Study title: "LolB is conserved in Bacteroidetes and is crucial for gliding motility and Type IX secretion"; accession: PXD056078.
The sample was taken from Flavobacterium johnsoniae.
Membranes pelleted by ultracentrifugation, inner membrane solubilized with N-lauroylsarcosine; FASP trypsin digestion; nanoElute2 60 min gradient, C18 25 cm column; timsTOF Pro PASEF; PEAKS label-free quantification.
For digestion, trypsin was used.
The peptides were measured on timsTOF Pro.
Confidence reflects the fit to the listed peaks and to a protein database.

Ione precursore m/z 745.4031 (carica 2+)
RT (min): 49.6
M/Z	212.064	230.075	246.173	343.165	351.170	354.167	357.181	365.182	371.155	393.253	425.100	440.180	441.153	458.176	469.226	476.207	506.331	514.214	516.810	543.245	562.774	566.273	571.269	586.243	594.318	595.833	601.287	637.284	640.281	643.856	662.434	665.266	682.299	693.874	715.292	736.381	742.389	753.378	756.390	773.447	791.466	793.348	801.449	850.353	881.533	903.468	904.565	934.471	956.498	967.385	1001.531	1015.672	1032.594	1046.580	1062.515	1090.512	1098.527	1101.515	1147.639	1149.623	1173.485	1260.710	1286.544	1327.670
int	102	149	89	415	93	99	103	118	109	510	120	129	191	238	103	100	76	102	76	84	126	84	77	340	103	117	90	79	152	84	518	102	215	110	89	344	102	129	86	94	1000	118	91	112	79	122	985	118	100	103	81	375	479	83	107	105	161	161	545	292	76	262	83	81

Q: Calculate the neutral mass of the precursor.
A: The neutral mass is 1488.792 Da, from (m/z − 1.00728) × 2.

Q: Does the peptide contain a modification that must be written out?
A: No, nothing to report.

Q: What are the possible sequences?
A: DNIDQIEGVLFVK
Reliability: very strong

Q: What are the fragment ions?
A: 393.253 = y3, 506.331 = y4, 662.434 = y6, 791.466 = y7, 904.565 = y8, 1032.594 = y9, 516.810 = y9^2+, 1147.639 = y10, 1260.710 = y11, 230.075 = b2, 343.165 = b3, 586.243 = b5, 773.447 = y7-H2O, 212.064 = b2-H2O, 440.180 = b4-H2O, 441.153 = b4-NH3, 682.299 = b6-NH3, 736.381 = p-H2O^2+

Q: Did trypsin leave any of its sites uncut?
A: No missed cleavages.

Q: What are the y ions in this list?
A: y3, y4, y6, y7, y8, y9, y10 and y11.